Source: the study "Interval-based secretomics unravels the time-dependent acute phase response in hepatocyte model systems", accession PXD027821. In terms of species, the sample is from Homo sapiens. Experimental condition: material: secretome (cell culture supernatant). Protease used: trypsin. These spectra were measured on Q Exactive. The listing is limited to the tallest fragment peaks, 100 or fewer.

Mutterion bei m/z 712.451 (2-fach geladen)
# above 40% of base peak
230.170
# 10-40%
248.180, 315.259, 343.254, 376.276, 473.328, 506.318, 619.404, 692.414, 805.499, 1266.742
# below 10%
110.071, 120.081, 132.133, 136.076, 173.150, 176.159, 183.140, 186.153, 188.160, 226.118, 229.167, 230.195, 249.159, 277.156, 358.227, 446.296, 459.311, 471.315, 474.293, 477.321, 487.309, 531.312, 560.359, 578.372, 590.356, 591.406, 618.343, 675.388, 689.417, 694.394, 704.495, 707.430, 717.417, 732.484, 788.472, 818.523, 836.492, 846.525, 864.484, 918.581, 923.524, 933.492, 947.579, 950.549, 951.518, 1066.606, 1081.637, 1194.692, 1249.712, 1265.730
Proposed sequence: [+229.1629]-LYLLNTTK[+229.1629] (secure)
Formula: C61[13C]8H116N12[15N]2O17
Theoretical neutral mass: 1422.8852 Da
Share of listed intensity explained: 66%
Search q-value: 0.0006
From protein: DNA mismatch repair protein Mlh1 (MLH1, P40692)
Location: 547-554
Assigned peaks: 136.076: imm Y, 230.170: cleaved tag, 249.159: int(YL-CO), 277.156: int(YL), 315.259: a1, 343.254: b1, 376.276: y1, 459.311: y2-H2O, 477.321: y2, 506.318: b2, 560.359: y3-H2O, 578.372: y3, 591.406: a3, 619.404: b3, 675.388: y4-NH3, 692.414: y4, 704.495: a4, 732.484: b4, 788.472: y5-NH3, 805.499: y5, 846.525: b5, 918.581: y6, 947.579: b6, 1081.637: y7